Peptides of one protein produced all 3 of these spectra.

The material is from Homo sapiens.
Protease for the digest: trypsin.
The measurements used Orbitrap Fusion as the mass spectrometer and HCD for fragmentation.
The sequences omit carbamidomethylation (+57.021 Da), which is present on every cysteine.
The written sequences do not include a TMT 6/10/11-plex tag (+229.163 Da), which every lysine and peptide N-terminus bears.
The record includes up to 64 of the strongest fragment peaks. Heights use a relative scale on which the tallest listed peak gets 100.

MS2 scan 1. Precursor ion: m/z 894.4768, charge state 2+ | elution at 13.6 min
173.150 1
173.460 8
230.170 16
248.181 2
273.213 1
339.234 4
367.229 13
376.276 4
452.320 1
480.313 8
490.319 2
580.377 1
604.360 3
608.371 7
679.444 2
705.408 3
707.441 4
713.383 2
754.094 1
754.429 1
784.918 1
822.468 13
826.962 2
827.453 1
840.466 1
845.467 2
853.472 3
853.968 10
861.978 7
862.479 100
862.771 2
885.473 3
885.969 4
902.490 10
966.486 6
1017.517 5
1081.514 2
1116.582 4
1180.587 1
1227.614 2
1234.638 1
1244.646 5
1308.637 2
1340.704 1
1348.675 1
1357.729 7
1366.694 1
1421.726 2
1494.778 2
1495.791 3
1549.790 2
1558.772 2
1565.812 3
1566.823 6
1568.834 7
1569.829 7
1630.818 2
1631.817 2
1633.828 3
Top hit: HLQVDGGM(ox)TNNK
P(correct): 0.99
Other candidates: none close
Identified fragments: y1 at 376.276, y2 at 490.319, y3 at 604.360, y4 at 705.408, y7 at 966.486, y8 at 1081.514, y9 at 1180.587, y10 at 1308.637, y11 at 1421.726, b1 at 367.229, b2 at 480.313, b3 at 608.371, b4 at 707.441, b5 at 822.468, y6-CH4SO at 845.467, y7-CH4SO at 902.490, y8-CH4SO at 1017.517, y9-CH4SO at 1116.582, y10-CH4SO at 1244.646, y11-CH4SO at 1357.729, b10-CH4SO at 1234.638, b11-CH4SO at 1348.675, a1 at 339.234, a2 at 452.320, a3 at 580.377, a4 at 679.444, prec-CH4SO++ at 862.479, prec-H2O++ at 885.473, prec-NH3++ at 885.969, tag ion at 230.170

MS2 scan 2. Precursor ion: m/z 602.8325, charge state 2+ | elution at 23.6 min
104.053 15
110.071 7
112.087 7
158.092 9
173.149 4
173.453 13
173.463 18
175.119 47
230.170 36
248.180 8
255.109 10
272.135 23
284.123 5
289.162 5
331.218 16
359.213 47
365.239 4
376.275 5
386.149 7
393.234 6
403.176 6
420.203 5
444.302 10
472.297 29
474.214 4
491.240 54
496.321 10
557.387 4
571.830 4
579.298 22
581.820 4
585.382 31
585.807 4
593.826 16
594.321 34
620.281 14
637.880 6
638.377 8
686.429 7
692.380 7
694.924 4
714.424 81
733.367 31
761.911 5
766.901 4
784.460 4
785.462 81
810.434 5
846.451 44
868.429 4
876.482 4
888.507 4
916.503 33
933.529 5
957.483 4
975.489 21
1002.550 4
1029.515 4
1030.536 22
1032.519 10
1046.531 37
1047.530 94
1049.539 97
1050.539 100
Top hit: EILEAMNR
P(correct): 0.99
Other candidates: none close
Identified fragments: y1 at 175.119, y2 at 289.162, y3 at 420.203, y4 at 491.240, y5 at 620.281, y6 at 733.367, y7 at 846.451, b1 at 359.213, b2 at 472.297, b3 at 585.382, b4 at 714.424, b5 at 785.462, b6 at 916.503, b7 at 1030.536, y1-NH3 at 158.092, y2-NH3 at 272.135, y3-NH3 at 403.176, y4-NH3 at 474.214, a1 at 331.218, a2 at 444.302, a3 at 557.387, a4 at 686.429, a6 at 888.507, a7 at 1002.550, prec-H2O++ at 593.826, prec-NH3++ at 594.321, imm M at 104.053, imm R-NH3 at 112.087, tag ion at 230.170

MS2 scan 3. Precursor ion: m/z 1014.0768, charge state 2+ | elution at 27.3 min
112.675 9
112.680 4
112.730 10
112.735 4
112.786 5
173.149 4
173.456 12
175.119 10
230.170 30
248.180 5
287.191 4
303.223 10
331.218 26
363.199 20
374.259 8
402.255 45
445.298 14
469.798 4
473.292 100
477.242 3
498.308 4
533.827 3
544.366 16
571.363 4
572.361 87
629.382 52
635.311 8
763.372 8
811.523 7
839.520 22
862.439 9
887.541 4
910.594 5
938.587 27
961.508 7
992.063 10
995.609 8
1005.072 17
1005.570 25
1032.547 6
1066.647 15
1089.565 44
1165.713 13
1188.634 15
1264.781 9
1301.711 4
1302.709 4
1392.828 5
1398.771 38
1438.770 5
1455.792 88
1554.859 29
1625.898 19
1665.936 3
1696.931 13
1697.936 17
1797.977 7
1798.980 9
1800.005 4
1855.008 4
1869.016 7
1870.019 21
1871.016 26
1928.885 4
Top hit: TAAVGPLVGAVVQGTNSTR
P(correct): 0.99
Other candidates: none close
Identified fragments: y1 at 175.119, y3 at 363.199, y4 at 477.242, y6 at 635.311, y7 at 763.372, y8 at 862.439, y9 at 961.508, y10 at 1032.547, y11 at 1089.565, y12 at 1188.634, y13 at 1301.711, y14 at 1398.771, y15 at 1455.792, y16 at 1554.859, y17 at 1625.898, y18 at 1696.931, b1 at 331.218, b2 at 402.255, b3 at 473.292, b4 at 572.361, b5 at 629.382, b7 at 839.520, b8 at 938.587, b9 at 995.609, b10 at 1066.647, b11 at 1165.713, b12 at 1264.781, y15-NH3 at 1438.770, a1 at 303.223, a2 at 374.259, a3 at 445.298, a4 at 544.366, a7 at 811.523, a8 at 910.594, prec-H2O++ at 1005.072, prec-NH3++ at 1005.570, tag ion at 230.170, y13 isotope at 1302.709, y18 isotope at 1697.936

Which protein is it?
Glycerol kinase 2 (GK2, Q14410).

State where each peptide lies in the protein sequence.
TAAVGPLVGAVVQGTNSTR (6-24), EILEAMNR (406-413), HLQVDGGMTNNK (421-432).

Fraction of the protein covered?
Sequence coverage is 7% (39 of 553 residues).